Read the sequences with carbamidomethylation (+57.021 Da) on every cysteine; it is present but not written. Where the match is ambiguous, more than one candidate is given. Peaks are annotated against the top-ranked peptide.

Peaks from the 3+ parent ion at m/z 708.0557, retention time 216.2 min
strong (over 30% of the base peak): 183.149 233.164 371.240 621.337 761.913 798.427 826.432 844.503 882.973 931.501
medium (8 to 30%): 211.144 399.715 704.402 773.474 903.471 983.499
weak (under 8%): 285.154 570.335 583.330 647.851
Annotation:
  371.240 y3
  647.851 y11^2+
  704.402 y12^2+
  761.913 y13^2+
  826.432 y14^2+
  882.973 y15^2+
  931.501 y16^2+
  621.337 y16^3+
  233.164 a2
  183.149 int(LP-CO)
  211.144 int(LP)
Proposed sequence: FLPLEDIEAIELRPDVPR, probability 0.90
PTMs: none | Matched intensity: 73% | Bonds covered: 7 of 17 | From protein: Spermidine synthase (PP_1867, Q88LR2) | Residues whose order the peaks leave open: F1-L2, E8-D15, V16-R18

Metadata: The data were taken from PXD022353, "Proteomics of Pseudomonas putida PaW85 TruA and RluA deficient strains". Biological source: Pseudomonas putida KT2440. Recorded for this sample: strain: PaW85 (KT2440 isogenic); material: whole cells; genotype: wild type; medium: M9 glucose + casamino acids; time: mid-log phase. Digestion: trypsin. Analysis was carried out on LTQ Orbitrap XL.